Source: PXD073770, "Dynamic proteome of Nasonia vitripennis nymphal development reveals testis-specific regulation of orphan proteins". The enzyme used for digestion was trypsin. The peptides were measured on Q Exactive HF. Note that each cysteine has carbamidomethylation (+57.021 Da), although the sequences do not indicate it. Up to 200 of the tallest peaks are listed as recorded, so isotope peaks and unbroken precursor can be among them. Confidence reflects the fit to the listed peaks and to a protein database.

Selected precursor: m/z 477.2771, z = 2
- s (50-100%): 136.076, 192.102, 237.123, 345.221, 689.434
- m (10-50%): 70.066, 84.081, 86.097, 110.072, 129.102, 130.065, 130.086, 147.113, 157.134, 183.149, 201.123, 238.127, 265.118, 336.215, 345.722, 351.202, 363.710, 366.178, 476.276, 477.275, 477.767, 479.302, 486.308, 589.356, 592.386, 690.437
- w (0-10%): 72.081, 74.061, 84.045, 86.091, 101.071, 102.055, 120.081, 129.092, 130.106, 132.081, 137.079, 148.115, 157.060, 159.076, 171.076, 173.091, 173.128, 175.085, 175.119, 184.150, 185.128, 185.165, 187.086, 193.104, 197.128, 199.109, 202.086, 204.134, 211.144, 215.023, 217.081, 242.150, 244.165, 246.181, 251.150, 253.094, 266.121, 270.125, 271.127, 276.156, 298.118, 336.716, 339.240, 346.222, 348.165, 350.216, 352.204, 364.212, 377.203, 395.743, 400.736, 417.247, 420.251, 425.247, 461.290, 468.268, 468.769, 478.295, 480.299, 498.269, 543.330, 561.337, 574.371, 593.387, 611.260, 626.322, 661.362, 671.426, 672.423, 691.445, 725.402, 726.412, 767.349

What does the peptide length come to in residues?
Length: 8 residues.

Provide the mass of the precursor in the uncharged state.
Taking the proton mass 1.00728 off the m/z and then multiplying by 2 gives 952.540 Da.

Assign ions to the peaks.
y1 +K: 147.113
y2 +G: 204.134
y3 +F: 351.202
y4 +K: 479.302
y5 +I: 592.386
y6 +P: 689.434
y6^2: 345.221
y7^2 +T: 395.743
b2 +YT: 265.118
y1-H2O: 129.102
y1-NH3: 130.086
y4-H2O: 461.290
a2: 237.123
precursor-H2O^2: 468.268
precursor^2: 477.275
int PI-CO: 183.149
int TP: 199.109
int PI: 211.144
int PIK: 339.240
int PIKF: 486.308
int PIKFG: 543.330
imm(P): 70.066
imm(T): 74.061
imm(K-NH3): 84.081
imm(L/I): 86.097
imm(F): 120.081
imm(Y): 136.076
y1-H2O+i: 130.106
imm(Y)+i: 137.079
y1+i: 148.115
int PI-CO+i: 184.150
a2+i: 238.127
b2+i: 266.121
y6^2+i: 345.722
y6^2+2i: 346.222
y3+i: 352.204
y5+i: 593.387
y6+i: 690.437
y6+2i: 691.445

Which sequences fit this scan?
* YTPIKFGK: firm, 99%

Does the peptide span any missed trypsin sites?
Missed after K5; count 1.